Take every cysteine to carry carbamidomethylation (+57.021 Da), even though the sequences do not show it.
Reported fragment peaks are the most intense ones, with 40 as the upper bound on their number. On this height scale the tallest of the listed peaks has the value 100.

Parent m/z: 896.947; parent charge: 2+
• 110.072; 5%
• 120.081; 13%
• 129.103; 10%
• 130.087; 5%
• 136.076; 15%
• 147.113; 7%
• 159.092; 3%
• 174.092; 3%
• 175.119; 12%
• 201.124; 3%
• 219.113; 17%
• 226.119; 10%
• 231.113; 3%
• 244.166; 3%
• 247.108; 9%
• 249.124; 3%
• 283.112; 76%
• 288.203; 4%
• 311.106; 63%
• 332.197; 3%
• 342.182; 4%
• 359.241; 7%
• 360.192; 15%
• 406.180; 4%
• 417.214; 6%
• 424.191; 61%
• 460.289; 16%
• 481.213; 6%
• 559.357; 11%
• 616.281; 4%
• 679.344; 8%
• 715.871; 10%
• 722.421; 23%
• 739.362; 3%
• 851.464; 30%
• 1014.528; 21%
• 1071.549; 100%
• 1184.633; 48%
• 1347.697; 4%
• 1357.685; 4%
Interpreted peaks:
175.119 → y1 +R
288.203 → y2 +I
359.241 → y3 +A
460.289 → y4 +T
559.357 → y5 +V
722.421 → y6 +Y
851.464 → y7 +E
1014.528 → y8 +Y
1071.549 → y9 +G
1184.633 → y10 +L
1347.697 → y11 +Y
201.124 → internal VT
136.076 → immonium Y
Proposed sequence: DAKMYLGYEYVTAIR
Est. probability: 0.98
Other possibilities: none close
Chemical formula: C82H125N19O24S | Theoretical neutral mass: 1791.8866 Da | Bond coverage: 11 of 14 | Source protein: Serotransferrin (TF, P02787) | Taxon: Homo sapiens | Precursor neutral mass: 1791.879 Da | Residues the ladder does not order: D1-M4

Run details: Sample from Homo sapiens. The peptide ions were fragmented by HCD.